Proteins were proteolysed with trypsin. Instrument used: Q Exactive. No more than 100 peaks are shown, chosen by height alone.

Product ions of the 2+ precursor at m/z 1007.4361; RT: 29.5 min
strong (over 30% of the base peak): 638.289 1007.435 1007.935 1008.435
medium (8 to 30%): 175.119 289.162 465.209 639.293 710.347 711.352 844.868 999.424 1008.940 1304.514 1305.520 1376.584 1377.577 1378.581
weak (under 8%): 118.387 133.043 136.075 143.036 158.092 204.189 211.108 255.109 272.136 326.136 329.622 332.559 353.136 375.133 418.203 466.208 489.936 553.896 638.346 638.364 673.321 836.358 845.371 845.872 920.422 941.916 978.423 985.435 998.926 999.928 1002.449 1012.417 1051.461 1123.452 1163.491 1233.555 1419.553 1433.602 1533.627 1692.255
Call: LN(-nh3)DRLDYEC(cam)VDGYENR
Est. probability: 70%
Alternatives: another sequence or form (30%)
Measured neutral mass: 2012.858 Da
Peaks accounted for: {"175.119": "y1+", "289.162": "y2+", "418.203": "y3+", "638.289": "y5+", "1012.417": "y8+", "1304.514": "y10+", "1419.553": "y11+", "844.868": "y13++", "211.108": "b2+", "326.136": "b3+", "710.347": "b6+", "1002.449": "b8+", "1376.584": "b11+", "1433.602": "b12+", "158.092": "y1-NH3+", "272.136": "y2-NH3+", "1123.452": "y9-H2O+", "836.358": "y13-NH3++", "465.209": "b4-NH3+", "985.435": "b8-NH3+", "998.926": "p-NH3++", "1007.435": "p++", "375.133": "C(cam)VD internal", "133.043": "imm C(cam)", "136.075": "imm Y", "466.208": "b4-NH3+ isotope", "639.293": "y5+ isotope", "711.352": "b6+ isotope", "845.371": "y13++ isotope", "845.872": "y13++ 2nd isotope", "999.424": "p-NH3++ isotope", "999.928": "p-NH3++ 2nd isotope", "1007.935": "p++ isotope", "1008.435": "p++ 2nd isotope", "1008.940": "p++ 3rd isotope", "1305.520": "y10+ isotope", "1377.577": "b11+ isotope", "1378.581": "b11+ 2nd isotope"}